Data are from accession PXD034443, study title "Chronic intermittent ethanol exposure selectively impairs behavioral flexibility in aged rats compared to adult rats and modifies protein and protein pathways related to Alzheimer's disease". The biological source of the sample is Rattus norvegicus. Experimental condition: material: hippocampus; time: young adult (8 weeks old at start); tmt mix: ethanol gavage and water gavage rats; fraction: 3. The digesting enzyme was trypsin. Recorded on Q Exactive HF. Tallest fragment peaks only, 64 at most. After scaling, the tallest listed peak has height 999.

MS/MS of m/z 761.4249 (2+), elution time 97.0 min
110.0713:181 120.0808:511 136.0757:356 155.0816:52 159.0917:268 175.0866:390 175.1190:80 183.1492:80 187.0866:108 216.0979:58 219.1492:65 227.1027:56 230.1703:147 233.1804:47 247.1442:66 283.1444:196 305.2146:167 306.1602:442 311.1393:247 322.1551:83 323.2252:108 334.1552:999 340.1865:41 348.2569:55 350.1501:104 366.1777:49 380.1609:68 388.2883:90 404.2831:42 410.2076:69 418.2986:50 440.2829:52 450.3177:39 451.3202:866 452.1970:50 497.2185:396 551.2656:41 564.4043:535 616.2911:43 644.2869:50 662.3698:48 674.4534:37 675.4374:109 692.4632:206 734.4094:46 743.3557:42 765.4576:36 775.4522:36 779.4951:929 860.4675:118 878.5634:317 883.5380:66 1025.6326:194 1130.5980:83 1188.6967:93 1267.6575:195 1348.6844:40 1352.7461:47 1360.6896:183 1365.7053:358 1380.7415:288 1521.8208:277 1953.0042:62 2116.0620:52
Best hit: FWYFVSQLK(+304.21) - 0.99
Mods: a TMTpro tag on K9 | Formula: C71[13C]7H109N13[15N]2O16 | Theoretical neutral mass: 1520.8352 Da | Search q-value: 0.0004 | Measured neutral mass: 1520.835 Da
Peak identities:
120.0808 F immonium
136.0757 Y immonium
159.0917 W immonium
216.0979 int(SQ)
219.1492 int(FV-CO)
247.1442 int(FV)
283.1444 int(YF-CO)
305.2146 cleaved tag
306.1602 a2
311.1393 int(YF)
322.1551 int(WY-CO)
334.1552 b2
350.1501 int(WY)
410.2076 int(YFV)
451.3202 y1
497.2185 b3
564.4043 y2
616.2911 a4
644.2869 b4
674.4534 y3-H2O
675.4374 y3-NH3
692.4632 y3
743.3557 b5
779.4951 y4
878.5634 y5
1025.6326 y6
1188.6967 y7